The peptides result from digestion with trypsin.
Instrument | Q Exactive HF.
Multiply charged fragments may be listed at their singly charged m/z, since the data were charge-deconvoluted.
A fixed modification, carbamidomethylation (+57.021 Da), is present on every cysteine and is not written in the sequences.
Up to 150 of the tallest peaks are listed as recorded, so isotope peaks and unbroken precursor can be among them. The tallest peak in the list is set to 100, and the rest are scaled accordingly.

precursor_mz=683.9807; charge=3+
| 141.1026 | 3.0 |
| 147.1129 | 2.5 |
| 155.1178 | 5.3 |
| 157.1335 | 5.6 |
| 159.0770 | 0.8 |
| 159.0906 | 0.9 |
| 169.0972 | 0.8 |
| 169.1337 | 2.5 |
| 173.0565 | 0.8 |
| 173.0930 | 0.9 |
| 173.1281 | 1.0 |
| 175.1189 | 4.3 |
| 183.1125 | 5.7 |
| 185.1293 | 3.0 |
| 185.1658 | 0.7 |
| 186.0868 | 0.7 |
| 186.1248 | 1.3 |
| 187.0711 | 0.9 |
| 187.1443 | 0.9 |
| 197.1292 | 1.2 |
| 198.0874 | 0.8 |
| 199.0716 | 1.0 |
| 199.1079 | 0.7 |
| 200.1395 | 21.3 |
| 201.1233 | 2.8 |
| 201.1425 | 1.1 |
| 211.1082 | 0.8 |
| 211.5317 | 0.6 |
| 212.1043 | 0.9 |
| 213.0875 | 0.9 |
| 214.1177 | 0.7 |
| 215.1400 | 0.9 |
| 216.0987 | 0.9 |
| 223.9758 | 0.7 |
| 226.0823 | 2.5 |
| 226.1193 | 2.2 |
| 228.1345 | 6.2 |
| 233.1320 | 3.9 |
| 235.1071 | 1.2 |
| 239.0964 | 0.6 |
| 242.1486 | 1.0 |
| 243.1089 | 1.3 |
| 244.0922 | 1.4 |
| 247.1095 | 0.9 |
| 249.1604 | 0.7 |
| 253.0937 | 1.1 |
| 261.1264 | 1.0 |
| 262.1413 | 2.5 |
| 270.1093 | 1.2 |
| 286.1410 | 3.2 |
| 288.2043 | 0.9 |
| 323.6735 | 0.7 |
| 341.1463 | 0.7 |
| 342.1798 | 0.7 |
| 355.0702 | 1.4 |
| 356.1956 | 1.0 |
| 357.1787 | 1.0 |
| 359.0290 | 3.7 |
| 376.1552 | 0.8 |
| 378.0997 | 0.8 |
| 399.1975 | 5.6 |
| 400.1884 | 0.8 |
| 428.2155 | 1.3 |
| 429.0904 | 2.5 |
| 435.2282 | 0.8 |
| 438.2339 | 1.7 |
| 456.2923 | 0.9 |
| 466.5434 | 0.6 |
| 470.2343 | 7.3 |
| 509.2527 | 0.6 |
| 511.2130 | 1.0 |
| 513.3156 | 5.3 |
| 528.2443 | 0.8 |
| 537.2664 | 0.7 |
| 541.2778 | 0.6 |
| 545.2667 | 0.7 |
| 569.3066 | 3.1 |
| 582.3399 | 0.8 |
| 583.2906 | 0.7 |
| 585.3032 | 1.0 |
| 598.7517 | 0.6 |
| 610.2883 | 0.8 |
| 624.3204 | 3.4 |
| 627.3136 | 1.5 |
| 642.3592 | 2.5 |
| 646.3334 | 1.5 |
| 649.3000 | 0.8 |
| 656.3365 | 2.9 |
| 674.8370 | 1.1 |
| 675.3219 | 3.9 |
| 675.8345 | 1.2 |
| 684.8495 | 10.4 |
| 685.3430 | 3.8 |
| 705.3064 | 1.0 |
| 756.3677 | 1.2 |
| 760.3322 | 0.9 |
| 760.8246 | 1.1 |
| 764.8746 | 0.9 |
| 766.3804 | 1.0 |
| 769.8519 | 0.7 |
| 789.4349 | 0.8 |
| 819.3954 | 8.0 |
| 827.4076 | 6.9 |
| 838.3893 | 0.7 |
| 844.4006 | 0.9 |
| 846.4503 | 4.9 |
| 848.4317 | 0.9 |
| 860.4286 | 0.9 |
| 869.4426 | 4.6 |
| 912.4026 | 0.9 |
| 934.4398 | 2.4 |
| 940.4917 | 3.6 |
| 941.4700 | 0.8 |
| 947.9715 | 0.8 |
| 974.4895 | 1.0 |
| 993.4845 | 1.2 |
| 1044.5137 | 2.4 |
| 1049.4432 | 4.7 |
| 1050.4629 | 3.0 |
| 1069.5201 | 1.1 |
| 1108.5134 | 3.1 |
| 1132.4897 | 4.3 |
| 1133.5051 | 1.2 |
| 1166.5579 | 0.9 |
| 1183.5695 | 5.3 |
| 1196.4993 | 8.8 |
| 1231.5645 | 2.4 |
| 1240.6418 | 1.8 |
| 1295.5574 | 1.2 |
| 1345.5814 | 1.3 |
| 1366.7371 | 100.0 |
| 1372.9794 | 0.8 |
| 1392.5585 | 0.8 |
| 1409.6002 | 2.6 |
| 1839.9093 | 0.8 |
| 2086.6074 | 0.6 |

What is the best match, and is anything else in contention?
{"NLGDLQNVM(+15.99)DDYSVAHDK": "near certain, 99%"}

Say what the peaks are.
147.1129 y1
200.1395 a2
201.1425 a2 M+1
211.1082 b2-17
228.1345 b2
262.1413 y2
286.1410 int. LGD
342.1798 int. QNV
356.1956 int. LQN
357.1787 int. DLQ
378.0997 int. M(+15.99)DD
399.1975 y3
400.1884 b4
470.2343 y4
569.3066 y5
598.7517 y10(2+)
656.3365 y6
705.3064 y12(2+)
760.3322 y13-18(2+)
760.8246 y13-17(2+)
819.3954 y7
934.4398 y8
1049.4432 y9
1132.4897 y10-64
1196.4993 y10
1231.5645 y11-64
1295.5574 y11
1392.5585 y12-17
1409.6002 y12

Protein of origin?
TECPR1-like DysF domain-containing protein (SMACR_06568, A0A8S8ZW53), residues 207 to 224.